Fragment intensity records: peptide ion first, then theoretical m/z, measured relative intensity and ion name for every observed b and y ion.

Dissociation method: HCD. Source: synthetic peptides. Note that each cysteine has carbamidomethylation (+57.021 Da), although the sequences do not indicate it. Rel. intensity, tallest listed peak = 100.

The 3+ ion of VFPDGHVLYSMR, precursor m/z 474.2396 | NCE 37
-----
• m/z 175.119 intensiteit 26 <y1>
• m/z 247.144 intensiteit 10 <b2>
• m/z 306.159 intensiteit 6 <y2>
• m/z 393.191 intensiteit 19 <y3>
• m/z 453.237 intensiteit 9 <y7 2+>
• m/z 481.747 intensiteit 7 <y8 2+>
• m/z 556.255 intensiteit 54 <y4>
• m/z 587.787 intensiteit 9 <y10 2+>
• m/z 653.304 intensiteit 2 <b6>
• m/z 669.339 intensiteit 100 <y5>
• m/z 768.407 intensiteit 70 <y6>
• m/z 905.466 intensiteit 7 <y7>
• m/z 962.488 intensiteit 20 <y8>
• m/z 1077.515 intensiteit 15 <y9>
-----

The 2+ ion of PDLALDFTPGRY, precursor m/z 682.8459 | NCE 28
-----
• m/z 182.081 intensiteit 1 <y1>
• m/z 213.087 intensiteit 94 <b2>
• m/z 326.171 intensiteit 100 <b3>
• m/z 338.182 intensiteit 1 <y2>
• m/z 395.204 intensiteit 5 <y3>
• m/z 397.208 intensiteit 95 <b4>
• m/z 484.745 intensiteit 1 <y8 2+>
• m/z 492.257 intensiteit 86 <y4>
• m/z 510.292 intensiteit 38 <b5>
• m/z 576.806 intensiteit 3 <y10 2+>
• m/z 592.309 intensiteit 13 <b11 2+>
• m/z 593.304 intensiteit 46 <y5>
• m/z 625.319 intensiteit 36 <b6>
• m/z 740.373 intensiteit 62 <y6>
• m/z 772.388 intensiteit 8 <b7>
• m/z 855.400 intensiteit 97 <y7>
• m/z 873.435 intensiteit 11 <b8>
• m/z 968.484 intensiteit 65 <y8>
• m/z 1039.521 intensiteit 39 <y9>
• m/z 1152.605 intensiteit 20 <y10>
• m/z 1267.632 intensiteit 12 <y11>
-----

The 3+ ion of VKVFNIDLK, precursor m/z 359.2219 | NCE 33
-----
• m/z 147.113 intensiteit 97 <y1>
• m/z 228.171 intensiteit 22 <b2>
• m/z 260.197 intensiteit 100 <y2>
• m/z 327.239 intensiteit 13 <b3>
• m/z 375.224 intensiteit 55 <y3>
• m/z 474.307 intensiteit 9 <b4>
• m/z 488.308 intensiteit 19 <y4>
• m/z 588.350 intensiteit 7 <b5>
• m/z 602.351 intensiteit 8 <y5>
• m/z 749.419 intensiteit 10 <y6>
• m/z 848.488 intensiteit 4 <y7>
-----

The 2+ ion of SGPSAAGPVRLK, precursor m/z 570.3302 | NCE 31
-----
• m/z 145.061 intensiteit 2 <b2>
• m/z 147.113 intensiteit 7 <y1>
• m/z 242.114 intensiteit 10 <b3>
• m/z 260.197 intensiteit 5 <y2>
• m/z 329.146 intensiteit 7 <b4>
• m/z 400.183 intensiteit 14 <b5>
• m/z 406.261 intensiteit 5 <y8 2+>
• m/z 416.298 intensiteit 7 <y3>
• m/z 449.777 intensiteit 5 <y9 2+>
• m/z 471.220 intensiteit 10 <b6>
• m/z 498.303 intensiteit 100 <y10 2+>
• m/z 526.814 intensiteit 26 <y11 2+>
• m/z 612.419 intensiteit 33 <y5>
• m/z 669.441 intensiteit 93 <y6>
• m/z 740.478 intensiteit 98 <y7>
• m/z 811.515 intensiteit 36 <y8>
• m/z 880.464 intensiteit 2 <b10>
• m/z 898.547 intensiteit 24 <y9>
• m/z 993.548 intensiteit 2 <b11>
• m/z 995.600 intensiteit 2 <y10>
-----